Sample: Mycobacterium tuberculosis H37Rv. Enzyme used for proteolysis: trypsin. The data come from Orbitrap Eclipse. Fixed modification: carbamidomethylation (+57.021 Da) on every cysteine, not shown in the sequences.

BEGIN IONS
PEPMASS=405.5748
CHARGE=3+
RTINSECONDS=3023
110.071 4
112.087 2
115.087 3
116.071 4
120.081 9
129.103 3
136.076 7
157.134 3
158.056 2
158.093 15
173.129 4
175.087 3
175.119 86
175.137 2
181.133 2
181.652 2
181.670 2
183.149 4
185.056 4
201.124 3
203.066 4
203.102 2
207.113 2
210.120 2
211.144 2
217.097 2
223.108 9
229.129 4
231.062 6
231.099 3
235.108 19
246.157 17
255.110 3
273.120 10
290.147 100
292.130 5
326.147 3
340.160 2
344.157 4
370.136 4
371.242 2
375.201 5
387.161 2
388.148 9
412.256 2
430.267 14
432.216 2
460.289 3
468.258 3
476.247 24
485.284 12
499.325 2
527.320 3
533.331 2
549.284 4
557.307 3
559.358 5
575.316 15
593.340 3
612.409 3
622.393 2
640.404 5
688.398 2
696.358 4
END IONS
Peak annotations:
- y_1 +R, 175.119
- y_2 +A, 246.157
- y_3 +E, 375.201
- y_4 +T, 476.247
- y_5 +V, 575.316
- y_6 +L, 688.398
- b_4, 430.267
- b_5 +P, 527.320
- b_6 +L, 640.404
- b_9²⁺ +VTE, 485.284
- y_1-NH3, 158.093
- y_2-NH3, 229.129
- y_5-H2O, 557.307
- b_4-H2O, 412.256
- b_6-H2O, 622.393
- a_5, 499.325
- a_6, 612.409
- TV-CO internal, 173.129
- PL-CO internal, 183.149
- TV internal, 201.124
- TT internal, 203.102
- PL internal, 211.144
- TE internal, 231.099
- R-NH3 immonium, 112.087
Rank 1: KTTVPLVTEAR
Match probability: 0.99
PTMs: none
Monoisotopic mass: 1213.7030 Da
Explained intensity: 47%
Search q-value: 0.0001
Neutral mass: 1213.703 Da
Order not shown by the fragments: K1-V4